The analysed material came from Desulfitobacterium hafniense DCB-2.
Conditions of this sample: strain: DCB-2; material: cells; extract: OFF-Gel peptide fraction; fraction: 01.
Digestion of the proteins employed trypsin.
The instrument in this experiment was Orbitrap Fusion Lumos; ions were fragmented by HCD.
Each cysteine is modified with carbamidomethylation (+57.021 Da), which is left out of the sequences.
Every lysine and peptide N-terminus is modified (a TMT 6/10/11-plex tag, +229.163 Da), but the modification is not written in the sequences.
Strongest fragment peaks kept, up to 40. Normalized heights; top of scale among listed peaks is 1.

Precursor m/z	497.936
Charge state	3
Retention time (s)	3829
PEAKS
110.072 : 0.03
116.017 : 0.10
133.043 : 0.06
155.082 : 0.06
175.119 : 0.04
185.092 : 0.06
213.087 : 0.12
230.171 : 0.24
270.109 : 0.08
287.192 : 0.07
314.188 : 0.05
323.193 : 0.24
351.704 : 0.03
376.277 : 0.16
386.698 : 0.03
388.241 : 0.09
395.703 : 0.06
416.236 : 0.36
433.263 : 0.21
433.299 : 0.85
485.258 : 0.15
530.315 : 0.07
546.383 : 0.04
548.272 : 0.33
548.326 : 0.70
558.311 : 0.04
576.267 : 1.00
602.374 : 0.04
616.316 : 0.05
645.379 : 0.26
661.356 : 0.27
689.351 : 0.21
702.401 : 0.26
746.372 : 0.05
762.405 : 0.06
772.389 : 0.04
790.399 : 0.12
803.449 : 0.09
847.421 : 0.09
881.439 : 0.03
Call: GECITGPDGK
Conf.: 0.99
Calculated monoisotopic mass: 1490.7805 Da | Bonds covered: 9 of 9 | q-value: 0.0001 | Taxon: Desulfitobacterium hafniense
Assignments: 133.043 (immonium C(cam)) | 155.082 (int GP) | 185.092 (int PD-CO) | 213.087 (int PD) | 230.171 (tag ion) | 270.109 (int GPD) | 287.192 (b1) | 314.188 (y4-H2O++) | 323.193 (y4++) | 351.704 (y5++) | 376.277 (y1) | 388.241 (a2) | 416.236 (b2) | 433.299 (y2) | 530.315 (y3-H2O) | 548.272 (a3) | 548.326 (y3) | 576.267 (b3) | 645.379 (y4) | 661.356 (a4) | 689.351 (b4) | 702.401 (y5) | 762.405 (a5) | 772.389 (b5-H2O) | 790.399 (b5) | 803.449 (y6) | 847.421 (b6)